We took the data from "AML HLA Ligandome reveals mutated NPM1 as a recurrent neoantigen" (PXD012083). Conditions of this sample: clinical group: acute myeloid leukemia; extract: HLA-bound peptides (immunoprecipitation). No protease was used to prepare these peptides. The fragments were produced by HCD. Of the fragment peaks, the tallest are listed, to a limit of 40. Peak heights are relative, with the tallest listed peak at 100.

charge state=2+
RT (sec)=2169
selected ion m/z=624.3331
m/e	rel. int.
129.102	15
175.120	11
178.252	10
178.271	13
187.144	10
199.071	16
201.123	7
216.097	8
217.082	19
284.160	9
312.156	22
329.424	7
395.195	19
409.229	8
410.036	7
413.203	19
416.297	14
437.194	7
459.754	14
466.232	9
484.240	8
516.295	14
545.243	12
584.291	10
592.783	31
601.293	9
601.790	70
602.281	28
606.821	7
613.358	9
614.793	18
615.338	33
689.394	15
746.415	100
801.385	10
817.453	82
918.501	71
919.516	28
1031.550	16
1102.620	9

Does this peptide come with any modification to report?
No.

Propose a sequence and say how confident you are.
  ESLTAGGTDLKR (confidence 0.99)

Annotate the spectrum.
175.120  y1
199.071  b2-H2O
201.123  int(SL)
216.097  int(GGT)
217.082  b2
312.156  b3-H2O
409.229  y8++
413.203  b4-H2O
416.297  y3
459.754  y9++
484.240  b5-H2O
516.295  y10++
689.394  y6
746.415  y7
817.453  y8
918.501  y9

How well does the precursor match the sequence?
The m/z should be 624.3331 in theory, so the error is -0.1 ppm.